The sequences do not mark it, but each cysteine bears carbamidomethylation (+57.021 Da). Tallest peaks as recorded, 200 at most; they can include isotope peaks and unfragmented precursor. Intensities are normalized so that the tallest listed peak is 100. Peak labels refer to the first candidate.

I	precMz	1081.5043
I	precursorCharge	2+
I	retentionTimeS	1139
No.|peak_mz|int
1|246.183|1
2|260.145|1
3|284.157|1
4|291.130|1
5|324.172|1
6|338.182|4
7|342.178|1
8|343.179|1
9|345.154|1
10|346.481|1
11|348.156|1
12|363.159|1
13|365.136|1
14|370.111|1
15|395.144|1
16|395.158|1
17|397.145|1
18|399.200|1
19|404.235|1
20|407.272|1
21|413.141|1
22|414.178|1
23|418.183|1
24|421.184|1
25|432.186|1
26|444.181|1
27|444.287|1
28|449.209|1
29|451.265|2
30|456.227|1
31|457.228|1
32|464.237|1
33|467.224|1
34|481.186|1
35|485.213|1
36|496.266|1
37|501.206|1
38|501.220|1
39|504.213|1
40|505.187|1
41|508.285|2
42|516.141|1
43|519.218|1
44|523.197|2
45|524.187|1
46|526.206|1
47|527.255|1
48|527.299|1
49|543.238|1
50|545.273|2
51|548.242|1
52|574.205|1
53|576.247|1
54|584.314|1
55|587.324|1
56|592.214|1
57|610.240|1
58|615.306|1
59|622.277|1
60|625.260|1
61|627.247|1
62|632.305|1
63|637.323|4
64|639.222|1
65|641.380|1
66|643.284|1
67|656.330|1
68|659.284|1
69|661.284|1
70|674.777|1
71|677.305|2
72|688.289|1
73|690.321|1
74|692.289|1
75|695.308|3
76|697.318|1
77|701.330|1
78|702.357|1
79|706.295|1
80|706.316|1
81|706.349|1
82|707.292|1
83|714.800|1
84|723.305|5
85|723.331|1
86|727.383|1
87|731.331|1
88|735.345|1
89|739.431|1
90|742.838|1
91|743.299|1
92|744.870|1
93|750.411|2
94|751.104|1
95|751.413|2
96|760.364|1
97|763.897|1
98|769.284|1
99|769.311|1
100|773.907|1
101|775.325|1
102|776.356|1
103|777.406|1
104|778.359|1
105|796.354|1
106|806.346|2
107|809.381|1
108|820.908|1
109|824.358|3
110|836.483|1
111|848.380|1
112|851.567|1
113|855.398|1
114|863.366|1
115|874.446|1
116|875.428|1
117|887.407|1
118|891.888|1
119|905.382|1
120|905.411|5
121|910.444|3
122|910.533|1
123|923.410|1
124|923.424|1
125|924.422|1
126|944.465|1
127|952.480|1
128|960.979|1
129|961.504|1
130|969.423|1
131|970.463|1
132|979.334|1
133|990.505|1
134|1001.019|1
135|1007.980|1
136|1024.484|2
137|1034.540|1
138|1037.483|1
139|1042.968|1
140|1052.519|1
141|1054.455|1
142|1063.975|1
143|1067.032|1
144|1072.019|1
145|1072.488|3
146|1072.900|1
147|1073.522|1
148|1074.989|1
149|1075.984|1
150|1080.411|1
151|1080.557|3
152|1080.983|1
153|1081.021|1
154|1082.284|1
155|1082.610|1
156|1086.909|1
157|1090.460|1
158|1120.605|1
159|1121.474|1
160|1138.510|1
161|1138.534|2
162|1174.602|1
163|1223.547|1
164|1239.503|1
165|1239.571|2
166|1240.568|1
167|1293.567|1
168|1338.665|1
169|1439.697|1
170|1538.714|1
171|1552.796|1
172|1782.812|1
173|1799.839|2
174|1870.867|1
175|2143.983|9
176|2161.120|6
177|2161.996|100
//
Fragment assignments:
338.182,y2+ +YR
451.265,y3+ +I
508.285,y4+ +G
637.323,y5+ +E
750.411,y6+ +L
910.444,y7+ +C
1239.571,y10+ +TNN
1338.665,y11+ +V
1439.697,y12+ +T
1552.796,y13+ +L
1799.839,y15+ +CS
1870.867,y16+ +A
1007.980,y18++ +GS
363.159,b4+
523.197,b5+ +C
723.305,b7+ +SL
824.358,b8+ +T
923.424,b9+ +V
1024.484,b10+ +T
1138.534,b11+ +N
1782.812,y15-NH3+
970.463,y17-H2O++
345.154,b4-H2O+
505.187,b5-H2O+
592.214,b6-H2O+
806.346,b8-H2O+
905.411,b9-H2O+
1121.474,b11-NH3+
1072.488,prec-H2O++
2161.996,prec+
751.413,y6+ iso1
924.422,b9+ iso1
1240.568,y10+ iso1
Best hit: FGSACSLTVTNNCLEGIYR, secure, 99%
Modifications: only the fixed ones
Molecular formula: C91H144N26O31S2
Precursor mass error: +0.4 ppm
Share of listed intensity explained: 64%
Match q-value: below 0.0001
Protein: Succinate CoA transferase (Amuc_0206, B2UMA1)
Residues: 301-319
Species: Akkermansia muciniphila
Measured neutral mass: 2160.994 Da

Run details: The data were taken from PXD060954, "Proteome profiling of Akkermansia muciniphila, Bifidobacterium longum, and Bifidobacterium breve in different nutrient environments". The sample was prepared from Akkermansia muciniphila ATCC BAA-835. Conditions of this sample: strain: ATCC BAA-835; treatment: monoculture; medium: BHI base medium; material: cell pellet; time: 24 h. enzyme=trypsin. Acquired on timsTOF Pro.